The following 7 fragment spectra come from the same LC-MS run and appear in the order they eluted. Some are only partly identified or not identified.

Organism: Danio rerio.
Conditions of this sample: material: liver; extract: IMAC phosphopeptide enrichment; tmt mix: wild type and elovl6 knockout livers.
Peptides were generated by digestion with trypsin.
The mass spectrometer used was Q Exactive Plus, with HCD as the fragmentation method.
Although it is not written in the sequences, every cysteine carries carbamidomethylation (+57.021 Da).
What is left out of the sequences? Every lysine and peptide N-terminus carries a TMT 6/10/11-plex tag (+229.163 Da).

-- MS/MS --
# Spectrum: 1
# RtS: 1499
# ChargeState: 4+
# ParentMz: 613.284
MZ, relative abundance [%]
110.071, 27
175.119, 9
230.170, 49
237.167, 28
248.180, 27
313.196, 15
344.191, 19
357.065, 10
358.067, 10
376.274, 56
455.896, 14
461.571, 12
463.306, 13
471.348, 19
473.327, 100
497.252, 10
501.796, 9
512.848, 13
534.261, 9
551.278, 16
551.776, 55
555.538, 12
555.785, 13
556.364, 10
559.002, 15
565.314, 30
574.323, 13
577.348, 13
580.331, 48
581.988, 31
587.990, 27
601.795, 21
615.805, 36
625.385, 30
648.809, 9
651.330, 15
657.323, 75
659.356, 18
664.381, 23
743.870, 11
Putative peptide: RWDQTADQT[Phospho]PSNST[Phospho]PK
Certainty: moderate
Other possibilities: RWDQTADQT[Phospho]PSNS[Phospho]TPK (very weak); RWDQTADQT[Phospho]PS[Phospho]NSTPK (very weak)
Assignments (first sequence): y2 = 473.327; b9-H3PO4++ = 657.323; y1 = 376.274; b7++ = 551.776; tag ion = 230.170; b8++ = 615.805; y2++ = 237.167; b3++ = 344.191; y3-H3PO4 = 556.364

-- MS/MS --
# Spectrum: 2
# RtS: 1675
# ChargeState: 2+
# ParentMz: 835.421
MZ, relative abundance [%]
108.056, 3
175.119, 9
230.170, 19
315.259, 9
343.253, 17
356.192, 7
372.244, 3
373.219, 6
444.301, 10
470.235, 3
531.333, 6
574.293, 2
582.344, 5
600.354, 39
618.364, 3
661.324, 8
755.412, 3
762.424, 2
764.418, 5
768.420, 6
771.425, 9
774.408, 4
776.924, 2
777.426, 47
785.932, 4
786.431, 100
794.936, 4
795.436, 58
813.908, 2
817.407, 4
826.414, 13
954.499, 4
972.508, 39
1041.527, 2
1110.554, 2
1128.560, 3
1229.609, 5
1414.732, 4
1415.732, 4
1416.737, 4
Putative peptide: LTSS[Phospho]PTLSSNPTR
Certainty: very strong
Assignments: precursor-H3PO4++ = 786.431; y9 = 972.508; b4-H3PO4 = 600.354; tag ion = 230.170; b1 = 343.253; precursor-H2O++ = 826.414; b2 = 444.301; y1 = 175.119; a1 = 315.259; y6 = 661.324; y3-NH3 = 356.192; y3 = 373.219; b3 = 531.333; y12-H3PO4 = 1229.609; y7 = 774.408; y9-H2O = 954.499; y11-H3PO4 = 1128.560; y4-NH3 = 470.235; y5 = 574.293; y10-H3PO4 = 1041.527

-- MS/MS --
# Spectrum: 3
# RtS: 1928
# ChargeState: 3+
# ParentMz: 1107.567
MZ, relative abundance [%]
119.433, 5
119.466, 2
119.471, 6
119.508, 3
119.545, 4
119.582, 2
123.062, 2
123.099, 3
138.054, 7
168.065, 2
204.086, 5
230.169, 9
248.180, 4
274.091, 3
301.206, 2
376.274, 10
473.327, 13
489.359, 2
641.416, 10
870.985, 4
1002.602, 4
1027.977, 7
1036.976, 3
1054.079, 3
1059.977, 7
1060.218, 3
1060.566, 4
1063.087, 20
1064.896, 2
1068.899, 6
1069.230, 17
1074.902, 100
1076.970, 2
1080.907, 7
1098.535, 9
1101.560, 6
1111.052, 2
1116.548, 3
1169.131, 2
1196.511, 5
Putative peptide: SNSRET[Phospho]PDSPLSPRPSATEPETSVIK
Certainty: very weak
Other possibilities: SNS[Phospho]RETPDSPLSPRPSATEPETSVIK (very weak); S[Phospho]NSRETPDSPLSPRPSATEPETSVIK (very weak)
Assignments (first sequence): precursor-H3PO4+++ = 1074.902; y18++ = 1063.087; y1 = 376.274; tag ion = 230.169; b8-H3PO4 = 1098.535; precursor-H2O+++ = 1101.560; b8 = 1196.511; y7 = 1002.602; y14++ = 870.985; y18-H2O++ = 1054.079; b19-H3PO4++ = 1111.052; y20++ = 1169.131; y2 = 489.359

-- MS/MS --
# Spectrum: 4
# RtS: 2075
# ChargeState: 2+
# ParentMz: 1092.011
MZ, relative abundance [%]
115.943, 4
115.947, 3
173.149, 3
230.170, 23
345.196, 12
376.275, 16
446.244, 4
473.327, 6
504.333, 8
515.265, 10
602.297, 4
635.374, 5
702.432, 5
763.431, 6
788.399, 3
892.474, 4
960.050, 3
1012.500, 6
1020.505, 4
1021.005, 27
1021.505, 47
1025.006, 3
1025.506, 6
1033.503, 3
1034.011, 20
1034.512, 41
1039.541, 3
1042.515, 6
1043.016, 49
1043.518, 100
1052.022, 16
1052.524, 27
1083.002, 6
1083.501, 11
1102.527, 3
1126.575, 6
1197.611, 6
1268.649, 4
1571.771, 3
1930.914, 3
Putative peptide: DTS[Phospho]SGSAAASFEQMQK
Certainty: weak
Other possibilities: DTSS[Phospho]GSAAASFEQMQK (very weak); DTSSGS[Phospho]AAASFEQMQK (very weak)
Assignments (first sequence): precursor-H3PO4++ iso1 = 1043.518; precursor-H3PO4++ = 1043.016; tag ion = 230.170; y1 = 376.275; b1 = 345.196; precursor-NH3++ = 1083.501; b3-H3PO4 = 515.265; y2 = 504.333; y8 = 1197.611; precursor-H2O++ = 1083.002; y7 = 1126.575; y4 = 763.431; y3 = 635.374; y9 = 1268.649; y5 = 892.474; b4-H3PO4 = 602.297; b2 = 446.244; y6 = 1039.541

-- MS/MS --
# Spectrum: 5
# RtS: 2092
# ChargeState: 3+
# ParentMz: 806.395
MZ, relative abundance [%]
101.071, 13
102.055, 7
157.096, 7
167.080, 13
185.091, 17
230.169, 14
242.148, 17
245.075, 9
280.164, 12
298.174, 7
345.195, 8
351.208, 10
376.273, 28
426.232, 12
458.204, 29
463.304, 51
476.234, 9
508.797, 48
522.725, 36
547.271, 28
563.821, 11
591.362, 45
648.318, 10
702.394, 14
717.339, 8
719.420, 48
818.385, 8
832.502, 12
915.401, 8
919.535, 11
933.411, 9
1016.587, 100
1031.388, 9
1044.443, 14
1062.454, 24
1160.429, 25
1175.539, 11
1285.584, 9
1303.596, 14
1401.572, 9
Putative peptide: DMATS[Phospho]TDELQPSIQQSK
Certainty: strong
Other possibilities: DMATST[Phospho]DELQPSIQQSK (very weak)
Assignments (first sequence): y7 = 1016.587; y2 = 463.304; y4 = 719.420; y7++ = 508.797; y3 = 591.362; b3 = 547.271; y1 = 376.273; b8 = 1160.429; b8-H3PO4 = 1062.454; internal-PS = 185.091; internal-LQ = 242.148; tag ion = 230.169; y4-NH3 = 702.394; b10-H3PO4 = 1303.596; Q immonium = 101.071; internal-PS-H2O = 167.080; internal-PSI-H2O = 280.164; y5 = 832.502; internal-LQPS = 426.232; b9-H3PO4 = 1175.539; y8-H2O++ = 563.821; y6 = 919.535; b4 = 648.318; y4-H2O++ = 351.208; internal-DE = 245.075; b7-H3PO4 = 933.411; b10 = 1401.572; b2 = 476.234; b7 = 1031.388; b5-H3PO4 = 717.339; b1 = 345.195; b6-H3PO4 = 818.385; internal-PSI = 298.174; E immonium = 102.055; internal-PS-CO = 157.096

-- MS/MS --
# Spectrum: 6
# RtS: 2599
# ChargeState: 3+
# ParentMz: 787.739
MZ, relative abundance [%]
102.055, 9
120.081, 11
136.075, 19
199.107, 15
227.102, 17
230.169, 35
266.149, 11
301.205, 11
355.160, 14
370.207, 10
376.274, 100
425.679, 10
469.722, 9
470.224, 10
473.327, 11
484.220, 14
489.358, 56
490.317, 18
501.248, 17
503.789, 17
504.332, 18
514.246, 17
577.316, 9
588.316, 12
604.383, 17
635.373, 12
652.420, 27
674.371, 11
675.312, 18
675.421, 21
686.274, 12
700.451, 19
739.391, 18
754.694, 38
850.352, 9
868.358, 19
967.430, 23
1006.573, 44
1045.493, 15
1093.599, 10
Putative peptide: SDS[Phospho]PTAVVTTSPEQYIK
Certainty: strong
Other possibilities: S[Phospho]DSPTAVVTTSPEQYIK (very weak)
Assignments (first sequence): y1 = 376.274; y2 = 489.358; y6 = 1006.573; tag ion = 230.169; y3 = 652.420; b7 = 967.430; Y immonium = 136.075; b6 = 868.358; y6++ = 503.789; internal-PE = 227.102; b3-H3PO4 = 501.248; internal-PT = 199.107; internal-PEQ = 355.160; y7 = 1093.599; E immonium = 102.055; b6-H2O = 850.352

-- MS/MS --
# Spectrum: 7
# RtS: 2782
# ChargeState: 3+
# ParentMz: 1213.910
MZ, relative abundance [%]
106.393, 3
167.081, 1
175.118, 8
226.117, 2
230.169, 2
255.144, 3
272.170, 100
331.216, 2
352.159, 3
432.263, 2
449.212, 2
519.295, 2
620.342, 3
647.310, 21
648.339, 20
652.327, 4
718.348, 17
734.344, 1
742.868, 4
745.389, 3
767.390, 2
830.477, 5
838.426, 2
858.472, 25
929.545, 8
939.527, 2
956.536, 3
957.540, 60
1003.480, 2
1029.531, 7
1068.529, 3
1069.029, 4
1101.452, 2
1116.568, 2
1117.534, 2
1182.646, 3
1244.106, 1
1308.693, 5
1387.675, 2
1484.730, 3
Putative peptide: TTSEPLVPQGS[Phospho]PPTSSLS[Phospho]PPSSSPTIAPYDPR
Certainty: weak
Other possibilities: TTSEPLVPQGS[Phospho]PPTSS[Phospho]LSPPSSSPTIAPYDPR (very weak); TTSEPLVPQGS[Phospho]PPTS[Phospho]SLSPPSSSPTIAPYDPR (very weak); TTSEPLVPQGS[Phospho]PPT[Phospho]SSLSPPSSSPTIAPYDPR (very weak)
Assignments (first sequence): y2 = 272.170; b7 = 957.540; b6 = 858.472; y5 = 647.310; b4 = 648.339; y6 = 718.348; a7 = 929.545; y1 = 175.118; y9 = 1029.531; b11-H3PO4 = 1308.693; a6 = 830.477; y14++ = 742.868; y21-H3PO4++ iso1 = 1069.029; b5 = 745.389; y14 = 1484.730; y2-NH3 = 255.144; a4 = 620.342; y21-H3PO4++ = 1068.529; b9 = 1182.646; y10 = 1116.568; b3 = 519.295; internal-PQ = 226.117; tag ion = 230.169; b2 = 432.263; y13 = 1387.675; b7-H2O = 939.527; b1 = 331.216